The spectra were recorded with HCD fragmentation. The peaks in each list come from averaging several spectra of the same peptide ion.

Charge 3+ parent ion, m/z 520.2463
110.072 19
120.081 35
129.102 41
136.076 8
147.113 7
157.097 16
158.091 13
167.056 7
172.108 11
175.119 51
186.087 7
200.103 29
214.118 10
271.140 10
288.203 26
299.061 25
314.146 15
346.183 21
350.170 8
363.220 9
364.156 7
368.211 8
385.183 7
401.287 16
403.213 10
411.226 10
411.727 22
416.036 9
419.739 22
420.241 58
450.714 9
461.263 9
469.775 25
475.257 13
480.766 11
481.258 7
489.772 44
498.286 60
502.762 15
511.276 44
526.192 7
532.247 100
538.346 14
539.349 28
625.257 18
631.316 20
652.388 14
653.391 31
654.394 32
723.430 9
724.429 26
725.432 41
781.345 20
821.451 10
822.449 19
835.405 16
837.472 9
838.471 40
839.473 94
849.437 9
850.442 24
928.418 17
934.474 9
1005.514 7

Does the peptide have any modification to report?
Modifications to report: none.

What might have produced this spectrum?
VDDSHAVGFVGENGR (very strong, 99%)

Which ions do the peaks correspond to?
175.119 y1, 346.183 y3, 532.247 y5, 631.316 y6, 835.405 y8, 934.474 y9, 1005.514 y10, 625.257 b6, 781.345 b8, 928.418 b9, 158.091 y1-NH3, 110.072 H immonium, 120.081 F immonium

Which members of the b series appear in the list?
b6, b8 and b9.